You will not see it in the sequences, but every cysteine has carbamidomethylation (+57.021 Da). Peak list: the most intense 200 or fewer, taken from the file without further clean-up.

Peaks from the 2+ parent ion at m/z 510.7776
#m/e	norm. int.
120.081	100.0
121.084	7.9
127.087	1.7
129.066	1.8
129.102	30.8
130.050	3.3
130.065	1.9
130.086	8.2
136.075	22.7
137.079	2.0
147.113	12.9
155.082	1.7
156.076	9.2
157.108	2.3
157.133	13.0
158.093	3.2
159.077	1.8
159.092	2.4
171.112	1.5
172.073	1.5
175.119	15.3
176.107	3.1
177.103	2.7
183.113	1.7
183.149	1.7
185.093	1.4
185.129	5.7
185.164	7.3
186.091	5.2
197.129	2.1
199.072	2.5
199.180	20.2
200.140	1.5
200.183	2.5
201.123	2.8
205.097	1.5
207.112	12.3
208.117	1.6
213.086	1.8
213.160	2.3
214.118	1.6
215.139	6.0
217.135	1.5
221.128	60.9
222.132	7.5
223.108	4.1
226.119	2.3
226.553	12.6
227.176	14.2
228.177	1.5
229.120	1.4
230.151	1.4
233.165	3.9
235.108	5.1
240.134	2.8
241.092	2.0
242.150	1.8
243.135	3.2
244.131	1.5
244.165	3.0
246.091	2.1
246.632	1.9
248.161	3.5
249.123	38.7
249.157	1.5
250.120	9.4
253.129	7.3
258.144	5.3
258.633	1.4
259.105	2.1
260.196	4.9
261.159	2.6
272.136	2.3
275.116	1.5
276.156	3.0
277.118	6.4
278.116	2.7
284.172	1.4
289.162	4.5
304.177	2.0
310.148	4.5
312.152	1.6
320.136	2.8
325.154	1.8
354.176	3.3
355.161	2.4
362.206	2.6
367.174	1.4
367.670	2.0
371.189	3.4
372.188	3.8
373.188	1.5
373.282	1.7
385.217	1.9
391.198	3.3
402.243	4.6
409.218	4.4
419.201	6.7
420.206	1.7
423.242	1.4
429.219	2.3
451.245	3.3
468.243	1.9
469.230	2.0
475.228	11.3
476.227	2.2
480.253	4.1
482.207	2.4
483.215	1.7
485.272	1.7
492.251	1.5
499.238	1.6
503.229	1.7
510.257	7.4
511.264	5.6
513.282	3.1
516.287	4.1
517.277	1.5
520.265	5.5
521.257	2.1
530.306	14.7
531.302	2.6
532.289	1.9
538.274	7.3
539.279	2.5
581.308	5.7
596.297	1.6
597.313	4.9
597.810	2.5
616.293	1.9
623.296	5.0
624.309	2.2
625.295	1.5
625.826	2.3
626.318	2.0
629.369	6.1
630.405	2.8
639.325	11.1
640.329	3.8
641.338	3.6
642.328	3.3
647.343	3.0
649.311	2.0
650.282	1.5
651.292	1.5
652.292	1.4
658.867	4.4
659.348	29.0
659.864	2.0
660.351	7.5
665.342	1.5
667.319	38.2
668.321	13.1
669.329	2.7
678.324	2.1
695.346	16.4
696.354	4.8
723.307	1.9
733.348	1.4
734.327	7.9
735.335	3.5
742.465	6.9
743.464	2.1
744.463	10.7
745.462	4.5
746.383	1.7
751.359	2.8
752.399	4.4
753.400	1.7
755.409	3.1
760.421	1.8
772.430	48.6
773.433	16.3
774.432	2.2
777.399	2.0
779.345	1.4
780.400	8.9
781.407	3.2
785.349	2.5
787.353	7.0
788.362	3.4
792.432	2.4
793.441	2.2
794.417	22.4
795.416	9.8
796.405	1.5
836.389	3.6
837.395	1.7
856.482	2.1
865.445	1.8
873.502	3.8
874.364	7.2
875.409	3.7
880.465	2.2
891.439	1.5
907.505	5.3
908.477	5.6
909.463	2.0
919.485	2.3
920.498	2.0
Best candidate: TFLEQINR
Conf.: firm, 99%
Modifications: none
Calculated mass: 1019.5400 Da
Precursor error: +0.6 ppm
Bond coverage: 6 of 7
Organism: Fervidobacterium pennivorans
Observed mass: 1019.541 Da
Order not fixed by the main ion series: T1-F2
Annotation:
120.081: Imm-F
121.084: Imm-F isotope
157.108: y1-H2O
158.093: y1-NH3
175.119: y1
221.128: a2
222.132: a2 isotope
249.123: b2
272.136: y2-NH3
289.162: y2
362.206: b3
385.217: y3-NH3
402.243: y3
451.245: y7-H2O 2+
513.282: y4-NH3
530.306: y4
642.328: y5-NH3
659.348: y5
660.351: y5 isotope
755.409: y6-NH3
772.430: y6
773.433: y6 isotope
774.432: y6 2nd isotope

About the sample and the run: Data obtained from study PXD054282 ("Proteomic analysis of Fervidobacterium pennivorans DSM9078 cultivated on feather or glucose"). Species of origin: Fervidobacterium pennivorans DSM 9078. Recorded for this sample: strain: DSM 9078; genome: CP003260. Proteolysis was carried out with trypsin. Acquired on Orbitrap Exploris 480.